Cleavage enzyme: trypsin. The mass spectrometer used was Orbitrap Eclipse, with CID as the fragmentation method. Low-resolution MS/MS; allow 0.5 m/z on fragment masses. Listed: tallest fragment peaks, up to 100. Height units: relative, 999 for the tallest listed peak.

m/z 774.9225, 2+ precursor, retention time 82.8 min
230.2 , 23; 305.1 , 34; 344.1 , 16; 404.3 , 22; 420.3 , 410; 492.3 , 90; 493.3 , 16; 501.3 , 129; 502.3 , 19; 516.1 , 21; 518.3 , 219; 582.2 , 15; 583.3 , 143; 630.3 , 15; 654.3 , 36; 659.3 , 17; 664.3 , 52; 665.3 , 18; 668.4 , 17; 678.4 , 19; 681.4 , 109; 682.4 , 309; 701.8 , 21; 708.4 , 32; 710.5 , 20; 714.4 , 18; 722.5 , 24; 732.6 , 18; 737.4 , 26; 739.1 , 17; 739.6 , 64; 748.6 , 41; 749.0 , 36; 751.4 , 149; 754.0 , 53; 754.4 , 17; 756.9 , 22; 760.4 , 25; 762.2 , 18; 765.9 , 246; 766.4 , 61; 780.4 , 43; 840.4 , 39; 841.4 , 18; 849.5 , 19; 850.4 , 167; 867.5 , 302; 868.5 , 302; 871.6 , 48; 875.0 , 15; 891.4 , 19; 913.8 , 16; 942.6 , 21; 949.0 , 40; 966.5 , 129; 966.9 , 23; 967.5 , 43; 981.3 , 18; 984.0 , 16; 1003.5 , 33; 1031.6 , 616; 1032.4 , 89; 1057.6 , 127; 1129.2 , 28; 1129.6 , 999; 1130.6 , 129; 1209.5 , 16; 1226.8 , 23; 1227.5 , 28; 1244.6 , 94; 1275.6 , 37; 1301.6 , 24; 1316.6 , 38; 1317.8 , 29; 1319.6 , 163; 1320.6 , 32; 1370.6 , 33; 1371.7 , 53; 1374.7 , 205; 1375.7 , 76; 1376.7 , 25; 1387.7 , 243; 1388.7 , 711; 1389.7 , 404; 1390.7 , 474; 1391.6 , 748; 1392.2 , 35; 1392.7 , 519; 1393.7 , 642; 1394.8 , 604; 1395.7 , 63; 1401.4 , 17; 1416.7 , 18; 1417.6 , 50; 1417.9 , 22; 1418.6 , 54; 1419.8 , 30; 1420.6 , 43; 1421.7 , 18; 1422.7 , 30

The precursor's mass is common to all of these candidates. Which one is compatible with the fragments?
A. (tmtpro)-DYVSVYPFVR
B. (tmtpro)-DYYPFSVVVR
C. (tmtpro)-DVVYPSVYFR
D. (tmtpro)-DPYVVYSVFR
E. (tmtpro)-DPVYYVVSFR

Option: A; peptide: (tmtpro)-DYVSVYPFVR. b and y ions matched in the spectrum: 13 for A, 6 for B, 5 for C, 5 for D and 6 for E.

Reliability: almost certain, 99%
Matched peaks: 420.3: b1, 501.3: y4-NH3, 502.3: y4-NH3 iso1, 518.3: y4, 583.3: b2, 654.3: a3, 681.4: y5, 682.4: b3, 751.4: b4-H2O, 765.9: precursor-H2O++, 780.4: y6, 850.4: b5-H2O or y7-NH3, 867.5: y7, 966.5: y8, 1003.5: a6, 1031.6: b6, 1032.4: b6 iso1, 1129.6: y9, 1130.6: y9 iso1, 1275.6: b8, 1374.7: b9, 1375.7: b9 iso1